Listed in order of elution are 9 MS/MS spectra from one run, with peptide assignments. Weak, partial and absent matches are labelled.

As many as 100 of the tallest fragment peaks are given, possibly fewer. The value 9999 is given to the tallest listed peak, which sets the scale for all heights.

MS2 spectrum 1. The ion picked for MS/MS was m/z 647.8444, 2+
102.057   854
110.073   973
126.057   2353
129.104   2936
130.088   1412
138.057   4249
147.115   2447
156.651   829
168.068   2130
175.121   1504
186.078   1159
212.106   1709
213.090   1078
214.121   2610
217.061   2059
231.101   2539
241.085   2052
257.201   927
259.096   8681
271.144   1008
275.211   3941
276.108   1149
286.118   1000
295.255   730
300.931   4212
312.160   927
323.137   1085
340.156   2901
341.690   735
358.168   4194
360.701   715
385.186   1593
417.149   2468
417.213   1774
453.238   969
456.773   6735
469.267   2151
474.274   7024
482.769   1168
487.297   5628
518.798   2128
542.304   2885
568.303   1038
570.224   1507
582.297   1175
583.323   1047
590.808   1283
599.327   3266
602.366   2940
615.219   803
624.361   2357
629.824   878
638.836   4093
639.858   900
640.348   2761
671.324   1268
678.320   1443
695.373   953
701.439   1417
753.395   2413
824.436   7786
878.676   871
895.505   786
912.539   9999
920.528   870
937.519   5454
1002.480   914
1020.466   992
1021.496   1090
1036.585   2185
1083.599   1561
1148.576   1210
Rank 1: EEVIAEHPDKK (prob. 99%)
From protein: 6-phosphogluconate dehydrogenase, decarboxylating (gndA, A0AAW9K7Q2)
Specificity: one end was not made by the enzyme
Identified fragments: 102.057: a1 | 110.073: Imm-H | 129.104: y1-H2O | 130.088: y1-NH3 | 147.115: y1 | 213.090: int PD | 231.101: a2 | 241.085: b2-H2O | 257.201: y2-H2O | 259.096: b2 | 275.211: y2 | 340.156: b3-H2O | 358.168: b3 | 453.238: b4-H2O | 469.267: y8++ | 487.297: y4 | 518.798: y9++ | 583.323: y10++ | 624.361: y5 | 638.836: precursor-H2O++ | 671.324: b6 | 753.395: y6 | 824.436: y7 | 937.519: y8 | 1002.480: b9-H2O | 1020.466: b9 | 1036.585: y9 | 1148.576: b10

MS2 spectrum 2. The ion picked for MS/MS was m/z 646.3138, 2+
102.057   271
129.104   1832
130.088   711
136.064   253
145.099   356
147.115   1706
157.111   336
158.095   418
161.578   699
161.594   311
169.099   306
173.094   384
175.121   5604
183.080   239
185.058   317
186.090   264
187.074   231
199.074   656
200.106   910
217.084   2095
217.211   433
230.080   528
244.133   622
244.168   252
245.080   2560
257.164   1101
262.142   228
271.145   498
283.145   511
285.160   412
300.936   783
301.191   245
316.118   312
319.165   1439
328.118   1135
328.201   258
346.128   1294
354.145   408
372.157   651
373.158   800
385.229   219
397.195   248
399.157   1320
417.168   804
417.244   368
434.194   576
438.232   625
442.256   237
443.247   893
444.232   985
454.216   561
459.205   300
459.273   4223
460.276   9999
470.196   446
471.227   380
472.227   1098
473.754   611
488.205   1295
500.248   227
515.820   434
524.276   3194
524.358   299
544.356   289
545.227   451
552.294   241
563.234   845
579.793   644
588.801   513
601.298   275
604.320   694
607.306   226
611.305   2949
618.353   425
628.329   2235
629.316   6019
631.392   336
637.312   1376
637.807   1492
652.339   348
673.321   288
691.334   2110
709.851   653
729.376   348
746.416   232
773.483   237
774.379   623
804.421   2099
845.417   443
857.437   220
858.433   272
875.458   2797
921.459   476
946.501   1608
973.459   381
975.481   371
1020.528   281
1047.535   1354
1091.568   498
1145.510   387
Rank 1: N[+0.9840]ETAAIKEDGDK (prob. 99%)
From protein: Large ribosomal subunit protein bL17 (rplQ, A0AAW9KBA1)
Identified fragments: 102.057: Imm-E | 129.104: y1-H2O | 130.088: y1-NH3 | 147.115: y1 | 217.084: a2 | 244.133: y2-H2O | 245.080: b2 | 262.142: y2 | 319.165: y3 | 328.118: b3-H2O | 346.128: b3 | 399.157: b4-H2O | 417.168: b4 | 434.194: y4 | 438.232: y8++ | 470.196: b5-H2O | 473.754: y9++ | 488.205: b5 | 524.276: y10++ | 545.227: y5-H2O | 563.234: y5 | 579.793: y11-H2O++ | 588.801: y11++ | 637.312: precursor-H2O++ | 673.321: y6-H2O | 691.334: y6 | 804.421: y7 | 858.433: b8 | 875.458: y8 | 946.501: y9 | 973.459: b9 | 1047.535: y10 | 1145.510: b11

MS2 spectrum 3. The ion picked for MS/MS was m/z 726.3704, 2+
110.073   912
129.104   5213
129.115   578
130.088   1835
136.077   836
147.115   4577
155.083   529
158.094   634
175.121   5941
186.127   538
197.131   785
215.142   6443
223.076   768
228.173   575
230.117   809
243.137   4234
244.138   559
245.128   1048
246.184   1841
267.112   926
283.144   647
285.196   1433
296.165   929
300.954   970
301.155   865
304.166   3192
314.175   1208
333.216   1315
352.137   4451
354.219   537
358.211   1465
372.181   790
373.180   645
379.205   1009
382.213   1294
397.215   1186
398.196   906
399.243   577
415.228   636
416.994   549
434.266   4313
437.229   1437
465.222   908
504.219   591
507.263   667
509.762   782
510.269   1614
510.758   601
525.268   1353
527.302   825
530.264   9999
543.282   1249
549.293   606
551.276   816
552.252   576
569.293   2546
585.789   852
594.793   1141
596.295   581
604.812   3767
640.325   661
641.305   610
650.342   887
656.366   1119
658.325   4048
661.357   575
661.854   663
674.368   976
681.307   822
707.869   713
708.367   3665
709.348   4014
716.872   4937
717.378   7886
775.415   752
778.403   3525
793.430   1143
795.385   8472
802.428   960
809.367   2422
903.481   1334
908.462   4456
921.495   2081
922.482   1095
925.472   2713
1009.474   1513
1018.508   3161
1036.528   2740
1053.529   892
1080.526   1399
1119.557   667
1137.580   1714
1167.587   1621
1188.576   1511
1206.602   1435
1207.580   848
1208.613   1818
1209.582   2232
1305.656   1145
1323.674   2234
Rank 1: EIATQIHQPEER isolated at M+1 (prob. 90%)
From protein: Mannosylglycerate hydrolase (mngB, A0AAW9K795)
Identified fragments: 110.073: Imm-H | 129.115: Imm-R | 158.094: y1-NH3 | 175.121: y1 | 215.142: a2 | 230.117: int TQ | 243.137: b2 | 283.144: int ATQ-H2O | 296.165: b3-H2O | 301.155: int ATQ | 304.166: y2 | 314.175: b3 | 397.215: b7++ | 398.196: y6++ | 415.228: b4 | 509.762: y8-H2O++ | 510.269: y8-H2O++ iso1 | 525.268: b5-H2O | 530.264: y4 | 543.282: b5 | 569.293: y9++ | 596.295: y10-NH3++ | 604.812: y10++ | 656.366: b6 | 658.325: y5 | 661.357: y11++ | 661.854: y11++ iso1 | 716.872: precursor-H2O++ | 717.378: precursor-H2O++ iso1 | 775.415: b7-H2O | 793.430: b7 | 795.385: y6 | 903.481: b8-H2O | 908.462: y7 | 921.495: b8 | 1036.528: y8 | 1119.557: y9-H2O | 1137.580: y9 | 1208.613: y10

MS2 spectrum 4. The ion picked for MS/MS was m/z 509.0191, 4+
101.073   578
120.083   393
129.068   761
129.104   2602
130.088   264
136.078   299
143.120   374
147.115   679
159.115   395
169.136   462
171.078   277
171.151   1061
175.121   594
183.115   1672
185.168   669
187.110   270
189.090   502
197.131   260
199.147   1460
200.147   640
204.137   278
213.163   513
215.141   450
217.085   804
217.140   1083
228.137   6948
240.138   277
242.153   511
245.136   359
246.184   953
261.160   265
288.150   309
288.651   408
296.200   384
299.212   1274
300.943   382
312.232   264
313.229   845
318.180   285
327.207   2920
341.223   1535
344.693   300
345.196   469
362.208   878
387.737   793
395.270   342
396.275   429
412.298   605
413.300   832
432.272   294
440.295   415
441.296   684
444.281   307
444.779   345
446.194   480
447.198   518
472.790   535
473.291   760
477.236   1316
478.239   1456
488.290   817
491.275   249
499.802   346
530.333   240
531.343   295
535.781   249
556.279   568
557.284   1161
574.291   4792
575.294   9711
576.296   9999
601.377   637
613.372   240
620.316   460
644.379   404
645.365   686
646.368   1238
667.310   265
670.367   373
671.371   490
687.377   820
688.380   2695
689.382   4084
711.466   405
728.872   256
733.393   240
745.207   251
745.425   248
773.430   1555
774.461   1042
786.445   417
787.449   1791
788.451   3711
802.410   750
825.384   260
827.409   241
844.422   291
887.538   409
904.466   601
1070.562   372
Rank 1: VSEIFEEKPETERPDVK isolated at M+1 (prob. 45%)
Identified fragments: 120.083: Imm-F | 129.104: y1-H2O | 130.088: y1-NH3 | 147.115: y1 | 159.115: a2 | 187.110: b2 | 246.184: y2 | 535.781: y9++ | 728.872: y12++ | 802.410: y13++ | 827.409: b14-H2O++ | 1070.562: y9

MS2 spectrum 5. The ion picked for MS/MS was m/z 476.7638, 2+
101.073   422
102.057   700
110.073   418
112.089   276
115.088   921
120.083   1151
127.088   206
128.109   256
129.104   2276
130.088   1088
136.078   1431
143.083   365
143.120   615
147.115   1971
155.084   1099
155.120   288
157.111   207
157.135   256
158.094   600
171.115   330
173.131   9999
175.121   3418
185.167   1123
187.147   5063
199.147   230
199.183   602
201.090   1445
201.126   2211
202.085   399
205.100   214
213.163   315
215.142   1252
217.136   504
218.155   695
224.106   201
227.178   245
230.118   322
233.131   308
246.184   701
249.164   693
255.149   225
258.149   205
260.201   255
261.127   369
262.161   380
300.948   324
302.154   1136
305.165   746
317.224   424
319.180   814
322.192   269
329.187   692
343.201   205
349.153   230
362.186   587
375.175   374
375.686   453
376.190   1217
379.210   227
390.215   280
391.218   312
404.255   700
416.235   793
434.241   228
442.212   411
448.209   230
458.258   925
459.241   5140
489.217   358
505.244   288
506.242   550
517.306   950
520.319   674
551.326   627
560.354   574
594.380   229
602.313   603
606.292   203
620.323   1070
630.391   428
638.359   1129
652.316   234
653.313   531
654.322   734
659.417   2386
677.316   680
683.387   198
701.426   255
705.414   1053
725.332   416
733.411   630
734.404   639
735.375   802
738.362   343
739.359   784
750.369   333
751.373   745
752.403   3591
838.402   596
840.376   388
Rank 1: SLNSFSAVK (prob. 99%)
From protein: Alpha-acetolactate decarboxylase (budA, A0AAW9K7G4)
Specificity: one end was not made by the enzyme
Identified fragments: 120.083: Imm-F | 129.104: y1-H2O | 130.088: y1-NH3 | 147.115: y1 | 173.131: a2 | 201.126: b2 | 246.184: y2 | 258.149: int SAV | 317.224: y3 | 349.153: int NSF | 404.255: y4 | 551.326: y5 | 638.359: y6 | 735.375: y7-NH3 | 752.403: y7

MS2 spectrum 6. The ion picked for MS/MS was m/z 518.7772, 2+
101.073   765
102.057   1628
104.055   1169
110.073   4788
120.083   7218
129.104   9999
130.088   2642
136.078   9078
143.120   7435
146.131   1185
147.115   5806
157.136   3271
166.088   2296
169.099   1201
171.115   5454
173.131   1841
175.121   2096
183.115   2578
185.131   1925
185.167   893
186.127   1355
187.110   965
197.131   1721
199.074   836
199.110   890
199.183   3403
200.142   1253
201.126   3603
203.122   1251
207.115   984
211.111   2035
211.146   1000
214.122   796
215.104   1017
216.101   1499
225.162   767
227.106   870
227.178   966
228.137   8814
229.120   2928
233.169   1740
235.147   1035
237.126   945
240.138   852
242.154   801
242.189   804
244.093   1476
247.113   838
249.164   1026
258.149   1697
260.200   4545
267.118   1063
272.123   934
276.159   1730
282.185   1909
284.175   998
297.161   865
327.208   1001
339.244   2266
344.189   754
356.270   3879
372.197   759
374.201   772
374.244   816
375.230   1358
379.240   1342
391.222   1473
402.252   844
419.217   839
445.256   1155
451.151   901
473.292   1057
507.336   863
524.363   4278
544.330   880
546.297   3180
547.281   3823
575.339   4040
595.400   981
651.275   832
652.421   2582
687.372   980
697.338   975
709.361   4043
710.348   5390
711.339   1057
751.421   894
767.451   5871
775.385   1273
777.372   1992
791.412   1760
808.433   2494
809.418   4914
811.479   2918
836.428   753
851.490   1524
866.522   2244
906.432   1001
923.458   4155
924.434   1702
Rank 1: INVYGDN[+0.9840]LK (prob. 98%)
From protein: YtxH domain-containing protein (RAK27_12110, A0AAW9JV24)
Identified fragments: 129.104: y1-H2O | 130.088: y1-NH3 | 136.078: Imm-Y | 147.115: y1 | 200.142: a2 | 211.111: b2-NH3 | 228.137: b2 | 242.189: y2-H2O | 260.200: y2 | 327.208: b3 | 375.230: y3 | 451.151: int YGDN[+0.9840] | 547.281: y5 | 710.348: y6 | 791.412: y7-H2O | 809.418: y7 | 906.432: y8-NH3 | 923.458: y8

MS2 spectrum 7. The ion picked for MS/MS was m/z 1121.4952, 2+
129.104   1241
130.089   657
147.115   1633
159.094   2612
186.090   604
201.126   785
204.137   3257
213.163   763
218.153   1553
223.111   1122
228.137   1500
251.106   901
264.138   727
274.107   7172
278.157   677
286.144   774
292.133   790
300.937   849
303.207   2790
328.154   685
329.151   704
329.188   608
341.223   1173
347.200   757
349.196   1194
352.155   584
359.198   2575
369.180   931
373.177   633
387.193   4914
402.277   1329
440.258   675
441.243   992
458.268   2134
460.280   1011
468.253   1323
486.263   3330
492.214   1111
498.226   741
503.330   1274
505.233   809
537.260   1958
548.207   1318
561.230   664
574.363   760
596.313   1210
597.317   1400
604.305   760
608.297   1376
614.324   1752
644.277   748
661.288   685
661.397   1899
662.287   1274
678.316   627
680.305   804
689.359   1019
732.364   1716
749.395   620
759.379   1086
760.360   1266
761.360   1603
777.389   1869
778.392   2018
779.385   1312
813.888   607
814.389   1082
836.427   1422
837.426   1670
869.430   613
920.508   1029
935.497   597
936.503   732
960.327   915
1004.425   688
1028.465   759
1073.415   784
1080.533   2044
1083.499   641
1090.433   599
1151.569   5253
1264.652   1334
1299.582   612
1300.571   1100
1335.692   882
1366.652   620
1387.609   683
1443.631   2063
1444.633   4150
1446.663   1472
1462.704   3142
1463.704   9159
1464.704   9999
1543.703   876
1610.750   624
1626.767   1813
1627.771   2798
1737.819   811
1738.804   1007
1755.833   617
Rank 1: SYTGTSTVGSSEAC[+57.0215]MLAGMAMK isolated at M+2 (prob. 90%)
From protein: Glutamate decarboxylase (RAK27_01765, A0AAW9K1S3)
Identified fragments: 129.104: y1-H2O | 130.089: y1-NH3 | 147.115: y1 | 223.111: a2 | 251.106: b2 | 278.157: y2 | 349.196: y3 | 352.155: b3 | 492.214: b5-H2O | 537.260: y5 | 608.297: y6 | 680.305: b7-H2O | 1028.465: b11 | 1083.499: y10 | 1299.582: y12 | 1443.631: y14 | 1444.633: y14 iso1

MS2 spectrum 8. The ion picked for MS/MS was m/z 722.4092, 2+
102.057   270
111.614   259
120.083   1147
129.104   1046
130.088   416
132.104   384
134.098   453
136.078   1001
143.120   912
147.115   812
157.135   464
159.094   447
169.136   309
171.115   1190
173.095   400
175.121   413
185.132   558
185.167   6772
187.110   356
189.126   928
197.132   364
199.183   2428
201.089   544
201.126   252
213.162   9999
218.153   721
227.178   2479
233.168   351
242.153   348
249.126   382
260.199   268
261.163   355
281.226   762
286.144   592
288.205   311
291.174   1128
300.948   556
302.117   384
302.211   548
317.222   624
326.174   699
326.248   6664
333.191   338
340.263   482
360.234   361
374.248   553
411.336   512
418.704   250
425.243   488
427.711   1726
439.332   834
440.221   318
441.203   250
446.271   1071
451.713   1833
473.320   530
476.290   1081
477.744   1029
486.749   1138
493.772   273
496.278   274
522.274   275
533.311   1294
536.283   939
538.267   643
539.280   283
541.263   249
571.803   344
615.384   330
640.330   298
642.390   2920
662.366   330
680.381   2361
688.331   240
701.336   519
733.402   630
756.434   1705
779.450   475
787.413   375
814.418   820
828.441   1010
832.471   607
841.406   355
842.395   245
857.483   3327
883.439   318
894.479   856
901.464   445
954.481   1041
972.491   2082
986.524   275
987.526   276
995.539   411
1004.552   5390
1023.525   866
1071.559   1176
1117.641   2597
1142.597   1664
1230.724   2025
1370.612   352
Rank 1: TGEHIYISAVALGL (prob. 90%)
From protein: ABC transporter permease (RAK27_17095, A0AAW9JXR7)
Specificity: one end was not made by the enzyme
Identified fragments: 102.057: Imm-E | 132.104: y1 | 136.078: Imm-Y | 171.115: y2-H2O | 189.126: y2 | 302.211: y3 | 477.744: b9-H2O++ | 486.749: b9++ | 536.283: b10++ | 538.267: b5 | 571.803: b11++ | 701.336: b6 | 814.418: b7 | 883.439: b8-H2O | 954.481: b9-H2O | 972.491: b9 | 1071.559: b10 | 1142.597: b11

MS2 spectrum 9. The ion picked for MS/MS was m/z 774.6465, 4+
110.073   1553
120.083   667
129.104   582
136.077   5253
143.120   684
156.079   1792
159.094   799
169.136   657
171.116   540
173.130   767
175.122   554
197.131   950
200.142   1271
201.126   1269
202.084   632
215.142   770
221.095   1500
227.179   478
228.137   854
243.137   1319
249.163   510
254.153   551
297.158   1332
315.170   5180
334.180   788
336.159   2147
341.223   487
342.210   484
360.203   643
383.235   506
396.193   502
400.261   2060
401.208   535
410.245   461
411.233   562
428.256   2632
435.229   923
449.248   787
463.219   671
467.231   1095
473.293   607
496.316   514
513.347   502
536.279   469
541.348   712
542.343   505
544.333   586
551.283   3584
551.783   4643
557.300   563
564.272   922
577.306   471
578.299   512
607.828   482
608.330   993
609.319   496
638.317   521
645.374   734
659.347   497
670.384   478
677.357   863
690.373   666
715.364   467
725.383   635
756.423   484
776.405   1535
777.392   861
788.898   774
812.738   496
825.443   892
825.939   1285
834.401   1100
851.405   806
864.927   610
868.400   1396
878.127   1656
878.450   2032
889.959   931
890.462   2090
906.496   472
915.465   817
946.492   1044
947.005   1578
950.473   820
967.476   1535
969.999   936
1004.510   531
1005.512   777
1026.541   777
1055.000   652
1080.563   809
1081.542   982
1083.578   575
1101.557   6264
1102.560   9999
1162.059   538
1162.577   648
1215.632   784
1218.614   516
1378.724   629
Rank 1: YGIEPVITLSHFEMPYHLVTEYGGWR isolated at M+1 (prob. 90%)
From protein: 6-phospho-beta-glucosidase (RAK27_14990, A0AAW9JTV5)
Identified fragments: 110.073: Imm-H | 120.083: Imm-F | 136.077: Imm-Y | 159.094: Imm-W | 175.122: y1 | 221.095: b2 | 334.180: b3 | 435.229: a4 | 463.219: b4 | 609.319: y10++ | 638.317: y5 | 659.347: b6 | 812.738: y20+++ | 868.400: y7 | 878.127: y22+++ | 967.476: y8 | 1055.000: y17++ | 1080.563: y9 | 1162.059: y19++ | 1218.614: y20++

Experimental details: Sample details: material: bacterial cells; medium: meat simulation medium; time: exponential growth phase. Proteolysis was carried out with trypsin. Instrument = Q Exactive HF-X; fragmentation = HCD.